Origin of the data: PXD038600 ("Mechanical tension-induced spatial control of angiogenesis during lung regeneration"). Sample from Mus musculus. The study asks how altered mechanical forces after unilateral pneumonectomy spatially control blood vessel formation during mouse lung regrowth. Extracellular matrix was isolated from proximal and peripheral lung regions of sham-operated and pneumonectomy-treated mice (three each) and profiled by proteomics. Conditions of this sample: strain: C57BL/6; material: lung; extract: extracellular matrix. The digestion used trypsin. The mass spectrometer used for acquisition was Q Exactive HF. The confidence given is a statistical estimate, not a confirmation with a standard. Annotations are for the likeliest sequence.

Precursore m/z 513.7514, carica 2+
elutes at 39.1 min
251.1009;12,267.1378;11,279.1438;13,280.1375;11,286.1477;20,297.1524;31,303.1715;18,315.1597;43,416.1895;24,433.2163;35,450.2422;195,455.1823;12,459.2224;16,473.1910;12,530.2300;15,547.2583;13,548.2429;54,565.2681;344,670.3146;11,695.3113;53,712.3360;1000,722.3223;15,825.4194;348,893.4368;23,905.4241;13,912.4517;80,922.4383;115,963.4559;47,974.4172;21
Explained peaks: 303.1715 y(2)+, 450.2422 y(3)+, 565.2681 y(4)+, 712.3360 y(5)+, 825.4194 y(6)+, 912.4517 y(7)+, 286.1477 y(2)-NH3+, 433.2163 y(3)-NH3+, 547.2583 y(4)-H2O+, 548.2429 y(4)-NH3+, 695.3113 y(5)-NH3+, 297.1524 b(3)-H2O+
Rank 1: NSLFDFQR (prob. 0.99)
PTMs: none | Explained intensity: 84% | Bonds covered: 6 of 7 | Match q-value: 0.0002 | Protein: Fibrinogen alpha chain (Fga, E9PV24) | Location: 91-98 | Organism: Mus musculus | Stretches of unproven order: Q7-R8